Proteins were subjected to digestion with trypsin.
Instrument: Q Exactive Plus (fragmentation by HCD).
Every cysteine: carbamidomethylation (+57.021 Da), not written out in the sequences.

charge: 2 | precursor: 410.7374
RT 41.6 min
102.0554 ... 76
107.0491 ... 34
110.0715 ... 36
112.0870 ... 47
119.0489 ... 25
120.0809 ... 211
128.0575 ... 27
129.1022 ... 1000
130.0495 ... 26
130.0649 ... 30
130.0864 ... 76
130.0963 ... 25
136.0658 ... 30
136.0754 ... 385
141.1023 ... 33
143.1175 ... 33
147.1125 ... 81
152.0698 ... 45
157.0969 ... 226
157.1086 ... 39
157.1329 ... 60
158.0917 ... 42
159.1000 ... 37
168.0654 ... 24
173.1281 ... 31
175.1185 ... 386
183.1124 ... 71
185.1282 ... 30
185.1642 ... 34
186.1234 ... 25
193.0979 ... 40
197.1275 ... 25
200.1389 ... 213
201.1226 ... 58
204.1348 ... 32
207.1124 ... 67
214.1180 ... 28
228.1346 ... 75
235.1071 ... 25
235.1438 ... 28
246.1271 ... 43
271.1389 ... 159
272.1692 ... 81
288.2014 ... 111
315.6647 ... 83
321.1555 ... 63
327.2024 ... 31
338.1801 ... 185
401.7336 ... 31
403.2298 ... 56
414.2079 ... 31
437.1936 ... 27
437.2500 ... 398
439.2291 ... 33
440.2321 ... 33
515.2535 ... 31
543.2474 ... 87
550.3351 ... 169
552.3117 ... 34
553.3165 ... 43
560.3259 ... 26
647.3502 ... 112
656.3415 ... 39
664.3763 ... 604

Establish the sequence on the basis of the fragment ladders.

The precursor's neutral mass is 819.460 Da, given m/z 410.7374 and charge 2+.

The y series is read from the C-terminus and starts from water plus a proton (19.018):
y1 175.1185: +156.1007 = R
y2 338.1801: +163.0616 = Y
y3 437.2500: +99.0699 = V
y4 550.3351: +113.0851 = L/I
y5 664.3763: +114.0412 = N
Interval from the last y ion to the full peptide (MH+): 156.09 = tentatively R, or G + V, order unknown

b series (read from the N-terminus; start 1.007, a proton):
b? 157.0969: +156.0896 = tentatively R, or G + V, order unknown
b? 271.1389: +114.0420 = N

Partial sequence: (156.0896 Da)NLVYR. L = Leu or Ile.

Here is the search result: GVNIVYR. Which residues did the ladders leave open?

156.0896 Da is GV, whose residues add up to 156.090.
Calculated mass 819.460 Da; observed 819.460 Da.

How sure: 99%
Fragment matches:
175.12: y1
338.18: y2
437.25: y3
550.34: y4
664.38: y5
157.10: b2
271.14: b3
157.11: y1-H2O
158.09: y1-NH3
321.16: y2-NH3
647.35: y5-NH3
129.10: a2
401.73: parent-H2O++
186.12: int VN-CO
200.14: int NI-CO
214.12: int VN
228.13: int NI
327.20: int VNI
112.09: immonium R-NH3
136.08: immonium Y